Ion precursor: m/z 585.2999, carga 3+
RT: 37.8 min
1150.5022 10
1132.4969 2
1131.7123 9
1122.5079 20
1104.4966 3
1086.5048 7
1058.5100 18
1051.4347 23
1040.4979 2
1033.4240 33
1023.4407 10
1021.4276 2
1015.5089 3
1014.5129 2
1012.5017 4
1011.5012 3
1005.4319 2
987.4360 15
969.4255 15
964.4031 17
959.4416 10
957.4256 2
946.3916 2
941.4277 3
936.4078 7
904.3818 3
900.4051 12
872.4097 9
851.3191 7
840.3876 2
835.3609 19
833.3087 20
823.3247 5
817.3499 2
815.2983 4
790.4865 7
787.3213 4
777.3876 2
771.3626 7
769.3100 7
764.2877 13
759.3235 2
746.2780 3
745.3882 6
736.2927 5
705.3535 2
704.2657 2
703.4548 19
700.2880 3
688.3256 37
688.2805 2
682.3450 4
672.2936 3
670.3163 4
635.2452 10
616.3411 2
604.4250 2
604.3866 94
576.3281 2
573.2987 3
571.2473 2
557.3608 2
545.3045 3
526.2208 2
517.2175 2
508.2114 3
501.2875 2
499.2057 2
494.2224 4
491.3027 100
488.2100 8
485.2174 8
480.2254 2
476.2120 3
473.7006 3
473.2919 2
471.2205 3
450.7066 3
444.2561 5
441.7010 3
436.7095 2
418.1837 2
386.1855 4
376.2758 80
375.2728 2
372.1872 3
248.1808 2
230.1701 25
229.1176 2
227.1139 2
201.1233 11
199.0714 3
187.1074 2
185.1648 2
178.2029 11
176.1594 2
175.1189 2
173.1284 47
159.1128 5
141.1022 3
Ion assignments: 376.2758 (y_1+) | 491.3027 (y_2+) | 604.3866 (y_3+) | 703.4548 (y_4+) | 790.4865 (y_5+) | 777.3876 (y_11++) | 201.1233 (b_2+) | 444.2561 (b_4+) | 573.2987 (b_5+) | 688.3256 (b_6+) | 835.3609 (b_7+) | 418.1837 (b_7++) | 964.4031 (b_8+) | 1051.4347 (b_9+) | 526.2208 (b_9++) | 1150.5022 (b_10+) | 473.2919 (y_2-H2O+) | 745.3882 (y_11-CH4SO++) | 670.3163 (b_6-H2O+) | 771.3626 (b_7-CH4SO+) | 817.3499 (b_7-H2O+) | 900.4051 (b_8-CH4SO+) | 946.3916 (b_8-H2O+) | 473.7006 (b_8-H2O++) | 987.4360 (b_9-CH4SO+) | 1033.4240 (b_9-H2O+) | 517.2175 (b_9-H2O++) | 1086.5048 (b_10-CH4SO+) | 1132.4969 (b_10-H2O+) | 173.1284 (a_2+) | 545.3045 (a_5+) | 936.4078 (a_8+) | 1023.4407 (a_9+) | 1122.5079 (a_10+) | 159.1128 (internal-SV-CO) | 187.1074 (internal-SV) | 229.1176 (internal-LD) | 488.2100 (internal-SRED) | 230.1701 (tag ion)
Putative peptide: SLSREDM(ox)ESVLDK(tmt) [0.99]
Modifications: oxidation on M7 and a TMT 6/10/11-plex tag on K13
Chemical formula: C69[13C]4H125N18[15N]O28S
Monoisotopic mass: 1752.8767 Da
Error: +0.7 ppm
Backbone bonds with an ion: 10 of 12
Species: Mus musculus

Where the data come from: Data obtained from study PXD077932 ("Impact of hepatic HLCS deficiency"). The material is from Mus musculus. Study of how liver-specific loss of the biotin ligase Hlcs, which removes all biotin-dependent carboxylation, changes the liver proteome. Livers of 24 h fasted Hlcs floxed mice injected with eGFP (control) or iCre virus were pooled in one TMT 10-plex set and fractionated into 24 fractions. The sample: run type: fraction series; material: liver; genotype: Hlcs floxed; time: 24 h fasted; tmt mix: eGFP-injected control and iCre-injected Hlcs liver knockout; fraction: 4. Peptides were generated by digestion with trypsin. Instrument and fragmentation method: Orbitrap Fusion Lumos, HCD.